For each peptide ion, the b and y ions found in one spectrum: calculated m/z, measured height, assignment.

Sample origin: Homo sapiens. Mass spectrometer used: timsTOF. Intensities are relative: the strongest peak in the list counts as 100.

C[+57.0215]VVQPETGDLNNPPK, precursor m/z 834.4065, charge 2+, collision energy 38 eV
244.166	61	y2
260.106	88	b2
341.218	61	y3
359.175	61	b3
455.261	32	y4
487.233	72	b4
569.304	75	y5
584.286	47	b5
682.388	33	y6
713.329	65	b6
797.415	59	y7
814.376	26	b7
854.437	100	y8
871.398	50	b8
955.484	51	y9
986.425	41	b9
1084.527	44	y10
1099.509	47	b10
1181.580	58	y11
1213.552	69	b11
1309.638	35	y12
1327.595	46	b12
1408.707	75	y13
1521.700	28	b14

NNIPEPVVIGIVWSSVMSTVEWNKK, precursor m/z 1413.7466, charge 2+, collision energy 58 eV
342.177	67	b3
575.330	63	y4
704.373	100	y5
976.546	34	b9
1146.652	40	b11
1221.630	36	y10
1245.720	22	b12
1395.694	30	y12

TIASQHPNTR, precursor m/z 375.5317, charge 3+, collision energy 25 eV
276.167	8	y2
312.664	9	y5^2+
390.210	7	y3
420.210	21	y7^2+
425.214	3	b8^2+
455.728	41	y8^2+
487.262	100	y4
512.270	4	y9^2+
624.321	6	y5
638.326	3	b6
735.378	4	b7
752.380	9	y6
839.412	5	y7
910.449	5	y8

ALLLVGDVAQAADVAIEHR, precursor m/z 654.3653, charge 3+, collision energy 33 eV
298.213	73	b3
312.178	55	y2
362.709	29	y6^2+
411.297	59	b4
441.220	26	y3
455.741	32	y8^2+
491.259	30	y9^2+
510.365	28	b5
554.305	21	y4
555.289	62	y10^2+
590.807	71	y11^2+
625.342	58	y5
640.341	36	y12^2+
682.413	8	b7
697.855	21	y13^2+
724.410	40	y6
726.365	81	y14^2+
775.900	24	y15^2+
781.482	17	b8
832.442	24	y16^2+
839.437	25	y7
888.984	34	y17^2+
910.474	33	y8
980.578	17	b10
981.511	100	y9
1051.615	14	b11
1109.570	32	y10
1122.652	20	b12
1180.607	19	y11
1451.724	10	y14
1550.792	14	y15

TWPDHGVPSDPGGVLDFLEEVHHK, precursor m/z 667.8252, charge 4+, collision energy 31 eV
284.172	38	y2
288.134	79	b2
325.174	100	y5^2+
446.238	35	y7^2+
649.342	35	y5
694.294	41	b6
778.384	84	y6
788.910	71	y14^2+
793.363	26	b7
846.423	46	y15^2+
889.413	79	b17^2+
889.939	49	y16^2+
891.468	20	y7
938.465	48	y17^2+
1016.510	56	y19^2+
1038.537	21	y8
1092.474	26	b10
1153.564	18	y9
1266.648	38	y10

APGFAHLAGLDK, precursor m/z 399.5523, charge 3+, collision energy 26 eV
262.140	63	y2
347.687	69	b7^2+
373.187	82	b4
375.224	75	y3
377.216	55	y7^2+
412.735	69	y8^2+
503.282	65	y5
514.780	79	y10^2+
563.306	31	y11^2+
616.366	38	y6
694.367	42	b7
824.462	100	y8
1028.552	38	y10

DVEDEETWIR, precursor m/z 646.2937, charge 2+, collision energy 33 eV
288.203	29	y2
344.145	25	b3
459.172	19	b4
474.282	7	y3
575.330	38	y4
588.215	14	b5
704.373	31	y5
717.257	16	b6
833.415	23	y6
948.442	18	y7
1077.485	100	y8

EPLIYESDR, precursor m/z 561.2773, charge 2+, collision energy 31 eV
290.146	12	y2
340.187	11	b3
377.178	9	y3
506.221	38	y4
616.334	14	b5
669.284	100	y5
745.377	14	b6
782.368	57	y6
895.452	35	y7
992.505	16	y8

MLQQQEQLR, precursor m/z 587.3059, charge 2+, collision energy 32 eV
245.132	19	b2
288.203	43	y2
373.190	17	b3
416.262	18	y3
501.249	21	b4
545.304	50	y4
629.308	9	b5
673.363	40	y5
758.350	10	b6
801.421	100	y6
929.480	61	y7
999.493	16	b8
1042.564	5	y8

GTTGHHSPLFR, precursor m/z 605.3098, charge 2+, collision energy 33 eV
322.187	16	y2
435.271	15	y3
454.204	23	b5
532.324	24	y4
591.263	32	b6
619.356	87	y5
678.295	21	b7
756.415	100	y6
888.432	34	b9
893.474	20	y7
950.495	22	y8
1035.501	6	b10

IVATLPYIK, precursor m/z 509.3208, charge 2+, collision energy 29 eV
260.197	6	y2
423.260	22	y3
498.329	8	b5
520.313	100	y4
633.397	6	y5
734.445	9	y6
758.445	13	b7
805.482	32	y7
904.550	20	y8

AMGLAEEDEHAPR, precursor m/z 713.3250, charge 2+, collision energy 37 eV
203.085	56	b2
260.106	100	b3
272.172	67	y2
343.209	53	y3
373.190	42	b4
444.228	49	b5
480.268	51	y4
573.270	20	b6
609.310	56	y5
702.313	33	b7
724.337	53	y6
817.340	39	b8
853.380	77	y7
946.382	43	b9
982.422	78	y8
1053.460	72	y9
1083.441	50	b10
1154.478	20	b11
1223.565	70	y11

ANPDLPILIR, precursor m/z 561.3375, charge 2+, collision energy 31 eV
288.203	66	y2
398.167	16	b4
401.287	23	y3
511.251	18	b5
514.371	29	y4
608.304	14	b6
611.424	100	y5
721.388	20	b7
724.508	59	y6
839.535	37	y7
936.588	77	y8

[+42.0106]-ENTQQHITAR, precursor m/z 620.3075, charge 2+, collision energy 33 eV
286.103	24	b2
347.204	100	y3
387.151	26	b3
460.288	30	y4
515.210	37	b4
597.347	45	y5
643.268	13	b5
725.405	40	y6
780.327	33	b6
853.464	23	y7
893.411	26	b7
954.512	39	y8
1068.554	23	y9